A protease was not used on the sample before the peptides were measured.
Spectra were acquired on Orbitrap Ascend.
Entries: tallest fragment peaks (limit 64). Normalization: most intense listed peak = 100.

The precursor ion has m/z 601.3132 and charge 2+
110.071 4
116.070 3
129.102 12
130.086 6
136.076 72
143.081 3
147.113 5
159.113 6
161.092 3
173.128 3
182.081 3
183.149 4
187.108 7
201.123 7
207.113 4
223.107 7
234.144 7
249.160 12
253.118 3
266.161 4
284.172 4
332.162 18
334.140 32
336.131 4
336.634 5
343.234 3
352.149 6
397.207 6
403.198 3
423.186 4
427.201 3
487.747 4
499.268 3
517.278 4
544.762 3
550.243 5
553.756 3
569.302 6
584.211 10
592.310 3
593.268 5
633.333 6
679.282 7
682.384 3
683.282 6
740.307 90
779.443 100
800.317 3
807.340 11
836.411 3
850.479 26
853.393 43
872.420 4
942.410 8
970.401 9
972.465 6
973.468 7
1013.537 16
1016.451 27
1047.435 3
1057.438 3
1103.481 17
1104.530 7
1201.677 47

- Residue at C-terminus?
  K (lysine).

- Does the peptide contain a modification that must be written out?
  No modifications to list.

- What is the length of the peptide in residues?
  Length: 11 residues.

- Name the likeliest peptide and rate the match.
  STYAPIGEVHK
Certainty: 0.99

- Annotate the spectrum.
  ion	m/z
immonium H	110.071
y1-H2O	129.102
y1-NH3	130.086
immonium Y	136.076
y1	147.113
a2	161.092
y2-H2O	266.161
y2	284.172
YAP internal	332.162
b3-H2O	334.140
b3	352.149
PIGE internal	397.207
b4	423.186
y5	569.302
precursor-H2O++	592.310
PIGEVH internal	633.333
y6	682.384
y7	779.443
y8	850.479
y9	1013.537

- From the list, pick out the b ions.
  b3 and b4.